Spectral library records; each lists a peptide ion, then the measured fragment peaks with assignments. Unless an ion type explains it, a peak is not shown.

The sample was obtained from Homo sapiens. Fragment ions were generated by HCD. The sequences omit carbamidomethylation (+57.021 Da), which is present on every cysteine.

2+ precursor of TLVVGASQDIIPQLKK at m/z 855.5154
    101.072;72 Imm-Q
    129.103;700 y(1)-H2O
    130.087;34 y(1)-NH3
    147.114;75 y(1)
    157.098;46 VG internal
    171.150;98 VV-CO internal
    187.145;849 a(2)
    199.145;51 VV internal
    213.161;52 LV internal
    215.140;999 b(2)
    226.120;345 PQ internal
    242.187;152 LK internal
    256.168;42 VVG internal
    275.209;104 y(2)
    314.209;373 b(3)
    331.127;87 SQD internal
    339.205;271 IPQ internal
    370.245;28 QLK internal
    388.293;105 y(3)
    444.213;29 SQDI internal
    452.293;33 b(5)-H2O
    467.300;126 PQLK internal
    613.407;837 y(5)
    726.494;98 y(6)
    839.576;57 y(7)
    954.605;48 y(8)
    1169.693;57 y(10)
    1297.754;93 y(12)
Match confidence: very strong

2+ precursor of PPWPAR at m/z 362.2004
    158.092;14 y(1)-NH3
    159.091;103 Imm-W
    167.117;31 a(2)
    175.119;142 y(1)
    195.112;29 b(2)
    229.129;11 y(2)-NH3
    246.156;10 y(2)
    256.144;238 PW-CO internal
    256.634;74 y(4)-NH3²⁺
    265.146;23 y(4)²⁺
    284.139;275 PW internal
    313.673;667 y(5)²⁺
    325.198;26 y(3)-H2O
    326.181;94 y(3)-NH3
    343.208;866 y(3)
    381.191;27 b(3)
    512.262;18 y(4)-NH3
    521.287;17 a(5)
    529.287;363 y(4)
    549.282;17 b(5)
    609.314;25 y(5)-NH3
    626.340;999 y(5)
Match confidence: very strong

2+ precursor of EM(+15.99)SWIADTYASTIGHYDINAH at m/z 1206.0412
    110.072;425 Imm-H
    136.076;102 Imm-Y
    156.077;999 y(1)
    159.093;519 Imm-W
    213.087;182 b(2)-CH4SO
    246.126;193 SW-CO internal
    256.108;92 SW-H2O internal
    259.075;292 b(2)-H2O
    274.120;386 SW internal
    277.086;308 b(2)
    341.156;237 y(3)
    346.107;461 b(3)-H2O
    364.117;289 b(3)
    454.241;190 y(4)
    522.205;198 a(4)
    532.187;608 b(4)-H2O
    550.198;223 b(4)
    569.269;199 y(5)
    645.276;211 b(5)-H2O
    716.318;82 b(6)-H2O
    732.333;185 y(6)
    869.393;205 y(7)
    926.414;570 y(8)
    1039.491;90 y(9)
    1197.029;85 prec-H2O²⁺
    1197.524;239 prec-NH3²⁺
    1227.562;257 y(11)
    1298.599;246 y(12)
    1461.672;89 y(13)
    1677.746;93 y(15)
    1679.745;87 b(15)
    1748.762;240 y(16)
Match confidence: very strong

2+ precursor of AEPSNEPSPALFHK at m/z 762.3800
    110.072;190 Imm-H
    120.081;36 Imm-F
    129.103;78 y(1)-H2O
    130.087;48 y(1)-NH3
    141.102;26 PA-CO internal
    147.113;47 y(1)
    157.098;137 PS-CO internal
    167.082;38 PS-H2O internal
    169.098;31 PA internal
    173.093;77 a(2)
    185.093;198 PS internal
    201.087;54 b(2)
    202.084;30 SN internal
    216.099;51 NE-CO internal
    226.083;149 NE-H2O internal
    244.094;81 NE internal
    266.163;229 y(2)-H2O
    281.125;130 PSN-H2O internal
    284.173;188 y(2)
    285.136;186 FH internal
    299.137;235 PSN internal
    331.128;70 SNE internal
    353.184;48 PSPA internal
    428.180;561 EPSN internal
    429.249;42 PALF internal
    431.242;199 y(3)
    544.327;69 y(4)
    566.311;56 PALFH internal
    612.265;44 PSNEPS internal
    613.339;54 PSPALF internal
    712.414;314 y(6)
    781.430;45 y(7)-H2O
    799.450;64 y(7)
    878.492;203 y(8)-H2O
    896.501;999 y(8)
    1007.538;52 y(9)-H2O
    1226.635;56 y(11)
    1323.675;56 y(12)
Match confidence: very strong

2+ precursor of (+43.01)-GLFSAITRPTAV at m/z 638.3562
    112.087;40 Imm-R-NH3
    118.087;87 y(1)
    120.081;999 Imm-F
    171.113;34 y(2)-H2O
    173.092;31 TA internal
    181.096;20 PT-H2O internal
    186.124;117 a(2)
    189.124;20 y(2)
    199.108;45 PT internal
    214.118;578 b(2)
    215.140;28 IT internal
    217.097;41 FS-H2O internal
    235.108;31 FS internal
    261.160;22 LF internal
    270.144;24 PTA internal
    290.172;22 y(3)
    361.187;152 b(3)
    371.241;31 ITR internal
    387.222;119 y(4)
    430.209;209 b(4)-H2O
    501.245;81 b(5)-H2O
    526.301;26 y(5)-NH3
    543.327;101 y(5)
    644.373;350 y(6)
    757.455;330 y(7)
    828.486;183 y(8)
    889.481;83 b(8)
    915.522;379 y(9)
    1062.580;74 y(10)
Match confidence: very strong

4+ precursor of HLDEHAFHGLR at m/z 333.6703
    110.072;999 Imm-H
    120.082;111 Imm-F
    158.093;35 y(1)-NH3
    175.120;193 y(1)
    223.157;94 a(2)
    241.646;272 y(4)²⁺
    251.151;105 b(2)
    279.821;118 y(7)³⁺
    288.203;50 y(2)
    307.635;33 b(5)-H2O²⁺
    315.179;40 y(5)²⁺
    316.644;129 b(5)²⁺
    329.169;24 prec-H2O⁴⁺
    345.225;520 y(3)
    348.169;213 b(3)-H2O
    350.699;50 y(6)²⁺
    352.166;29 b(6)²⁺
    356.174;39 HAF internal
    366.179;177 b(3)
    419.229;48 y(7)²⁺
    482.286;128 y(4)
    495.220;127 b(4)
    541.264;25 y(9)²⁺
    629.357;48 y(5)
    700.394;42 y(6)
Match confidence: very strong